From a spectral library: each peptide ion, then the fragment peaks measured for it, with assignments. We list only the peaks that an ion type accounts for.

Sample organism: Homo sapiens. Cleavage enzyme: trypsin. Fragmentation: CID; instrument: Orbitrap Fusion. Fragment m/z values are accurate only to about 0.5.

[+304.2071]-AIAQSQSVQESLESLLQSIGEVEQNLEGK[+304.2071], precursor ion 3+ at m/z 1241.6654
508.34[4199] (y2);637.37[2615] (y3);838.75[2017] (b13++);864.58[3972] (y5);873.25[3315] (b14-H2O++);903.54[2296] (b6);929.75[10000] (b15-H2O++);992.61[2321] (y6);
994.97[3528] (b16++);1089.67[4692] (b8);1090.68[2778] (b8 13C);1093.89[5371] (b18-H2O++);1102.87[4629] (b18++);1121.65[7280] (y7);1122.65[4724] (y7 13C);1150.41[4250] (b19-H2O++);
1188.04[2031] (b20++);1220.70[3484] (y8);1221.72[2257] (y8 13C);1346.75[2321] (b10);1349.78[1807] (y9);1406.74[7773] (y10);1407.75[8242] (y10 13C);1519.83[1761] (y11);
1606.87[2378] (y12);1607.84[2333] (y12 13C);1675.89[2178] (b13)
Confidence: high, 99%

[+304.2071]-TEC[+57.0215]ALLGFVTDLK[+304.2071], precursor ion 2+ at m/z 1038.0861
451.28[4712] (y1);564.40[6313] (y2);679.47[1680] (y3);766.39[2683] (b4);780.50[5371] (y4);879.54[9111] (y5);880.50[4675] (y5 13C);992.64[10000] (b6);
993.68[4924] (b6 13C);1026.75[2290] (y6);1029.38[3247] (precursor-H2O++);1083.67[8110] (y7);1084.66[5186] (y7 13C);1196.71[8081] (y8);1197.72[5581] (y8 13C);1295.67[7681] (b9);
1296.82[3865] (b9 13C);1309.88[1656] (y9);1511.77[4629] (b11);1512.76[4778] (b11 13C);1624.89[1820] (b12)
Confidence: high, 99%

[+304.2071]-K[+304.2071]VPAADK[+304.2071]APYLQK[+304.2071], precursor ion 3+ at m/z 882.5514
451.36[942] (y1);595.90[1251] (b6++);728.70[4949] (y7++);737.60[1548] (b1);786.12[776] (y8++);812.18[3010] (b7++);836.62[2273] (b2);847.63[10000] (b8++);
855.67[1325] (y4);905.79[2933] (y11++ or a3);952.58[4981] (y5);953.56[1940] (y5 13C);955.29[877] (y12++);1023.60[1039] (y6);1098.38[2049] (b12++);1190.83[3050] (b6);
1191.79[1167] (b6 13C)
Confidence: high, 99%